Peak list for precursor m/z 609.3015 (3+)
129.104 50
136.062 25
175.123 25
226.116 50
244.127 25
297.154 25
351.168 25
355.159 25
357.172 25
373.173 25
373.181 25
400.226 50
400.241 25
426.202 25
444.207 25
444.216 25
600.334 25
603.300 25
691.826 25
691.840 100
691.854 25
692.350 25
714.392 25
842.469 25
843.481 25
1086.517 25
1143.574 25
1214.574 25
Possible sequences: {"DKEAPAAGEDGADAKPQR": "very likely, 90%"}
Modifications: none; Precursor error: +12.3 ppm; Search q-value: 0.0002
Peaks accounted for: y14^2 691.840; b2-H2O 226.116; y3 400.226; b2 244.127; int(PAAG) 297.154; b3-H2O 355.159; b3 373.173; b4-H2O 426.202; b4 444.207; parent-H2O^3 603.300; y6 714.392; y10 1086.517; y12 1214.574

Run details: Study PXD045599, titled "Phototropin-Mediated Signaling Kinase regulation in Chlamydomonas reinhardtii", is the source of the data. The sample material stems from Chlamydomonas reinhardtii. Proteins were digested with trypsin. Which instrument? TripleTOF 5600.